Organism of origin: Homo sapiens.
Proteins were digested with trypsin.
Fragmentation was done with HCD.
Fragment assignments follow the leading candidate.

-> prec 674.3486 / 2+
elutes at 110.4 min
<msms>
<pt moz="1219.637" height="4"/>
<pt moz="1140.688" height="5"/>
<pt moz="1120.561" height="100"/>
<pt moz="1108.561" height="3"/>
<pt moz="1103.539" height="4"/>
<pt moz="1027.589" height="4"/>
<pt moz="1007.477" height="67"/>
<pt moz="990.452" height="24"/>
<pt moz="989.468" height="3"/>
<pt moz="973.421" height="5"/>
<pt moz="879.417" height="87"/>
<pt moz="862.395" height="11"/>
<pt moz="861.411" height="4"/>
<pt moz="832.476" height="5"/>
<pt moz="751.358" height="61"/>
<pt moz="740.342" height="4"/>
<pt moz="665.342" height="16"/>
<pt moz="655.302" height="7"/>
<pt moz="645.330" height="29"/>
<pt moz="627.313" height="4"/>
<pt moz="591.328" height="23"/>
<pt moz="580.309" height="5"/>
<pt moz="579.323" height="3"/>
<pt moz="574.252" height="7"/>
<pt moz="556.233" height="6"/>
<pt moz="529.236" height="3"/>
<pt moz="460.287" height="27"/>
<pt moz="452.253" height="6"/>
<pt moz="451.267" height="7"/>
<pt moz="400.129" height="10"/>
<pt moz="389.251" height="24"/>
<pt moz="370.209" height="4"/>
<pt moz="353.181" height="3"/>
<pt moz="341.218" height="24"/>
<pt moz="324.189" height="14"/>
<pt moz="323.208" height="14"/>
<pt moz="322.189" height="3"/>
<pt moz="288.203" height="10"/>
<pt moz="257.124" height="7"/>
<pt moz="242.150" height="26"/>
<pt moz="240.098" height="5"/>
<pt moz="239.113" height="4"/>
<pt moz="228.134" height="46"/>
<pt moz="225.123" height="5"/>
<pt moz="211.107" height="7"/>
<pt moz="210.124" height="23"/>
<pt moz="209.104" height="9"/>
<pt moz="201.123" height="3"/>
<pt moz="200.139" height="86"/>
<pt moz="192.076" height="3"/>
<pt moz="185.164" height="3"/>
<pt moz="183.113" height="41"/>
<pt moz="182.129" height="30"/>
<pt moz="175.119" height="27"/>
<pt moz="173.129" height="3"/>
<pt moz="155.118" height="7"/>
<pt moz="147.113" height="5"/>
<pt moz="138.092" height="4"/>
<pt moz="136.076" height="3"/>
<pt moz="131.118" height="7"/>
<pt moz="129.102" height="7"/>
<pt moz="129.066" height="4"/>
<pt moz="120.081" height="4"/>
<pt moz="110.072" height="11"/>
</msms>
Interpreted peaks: 175.119 y1, 288.203 y2, 389.251 y3, 460.287 y4, 591.328 y5, 751.358 y6, 879.417 y7, 1007.477 y8, 1120.561 y9, 1219.637 y10, 228.134 b2, 341.218 b3, 861.411 y7-H2O, 862.395 y7-NH3, 989.468 y8-H2O, 990.452 y8-NH3, 1103.539 y9-NH3, 210.124 b2-H2O, 211.107 b2-NH3, 323.208 b3-H2O, 324.189 b3-NH3, 451.267 b4-H2O, 452.253 b4-NH3, 579.323 b5-H2O, 580.309 b5-NH3, 740.342 b6-NH3, 200.139 a2, 665.342 parent-H2O^2, 242.150 LQ internal, 257.124 QQ internal, 370.209 LQQ internal
Rank 1: QVLQQC[Carbamidomethyl]MATLR
Probability: 99%
Next best: n/a
Elemental formula: C55H98N18O17S2; Mass error: +2.1 ppm; Matched intensity: 75%; Bond coverage: 10 of 10; Protein match: Lysine-specific histone demethylase 2 (KDM1B, Q8NB78); Residues: 728-738; Organism: Homo sapiens; Precursor neutral mass: 1346.683 Da; Order not fixed by the main ion series: none